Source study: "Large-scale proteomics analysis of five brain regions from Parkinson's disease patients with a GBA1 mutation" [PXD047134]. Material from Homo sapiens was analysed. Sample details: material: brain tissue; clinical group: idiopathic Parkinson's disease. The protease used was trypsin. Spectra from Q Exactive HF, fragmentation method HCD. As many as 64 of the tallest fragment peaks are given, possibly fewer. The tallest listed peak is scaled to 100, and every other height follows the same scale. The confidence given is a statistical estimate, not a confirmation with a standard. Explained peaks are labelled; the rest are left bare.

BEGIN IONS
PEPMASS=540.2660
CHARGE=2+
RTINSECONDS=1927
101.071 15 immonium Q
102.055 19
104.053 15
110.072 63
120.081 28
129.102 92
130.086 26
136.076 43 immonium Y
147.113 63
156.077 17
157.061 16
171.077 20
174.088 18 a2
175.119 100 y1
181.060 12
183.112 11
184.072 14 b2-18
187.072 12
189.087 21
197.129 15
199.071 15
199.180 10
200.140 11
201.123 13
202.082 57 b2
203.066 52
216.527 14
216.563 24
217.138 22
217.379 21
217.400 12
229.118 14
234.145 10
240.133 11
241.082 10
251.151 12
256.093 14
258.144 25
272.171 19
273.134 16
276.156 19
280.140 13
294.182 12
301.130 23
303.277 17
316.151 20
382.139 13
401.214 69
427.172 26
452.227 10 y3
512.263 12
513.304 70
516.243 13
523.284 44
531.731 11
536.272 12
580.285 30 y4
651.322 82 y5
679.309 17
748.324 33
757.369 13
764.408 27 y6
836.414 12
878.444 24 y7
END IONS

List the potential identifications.
NSNIAQNYR, probability 0.99

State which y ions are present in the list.
y1, y3, y4, y5, y6 and y7.

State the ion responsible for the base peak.
Ion y1 is the peak at m/z 175.119: the last residue (R), charge 1+.

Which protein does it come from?
Protein MTSS 2 (MTSS2, Q765P7), residues 520 to 528.

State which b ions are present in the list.
b2.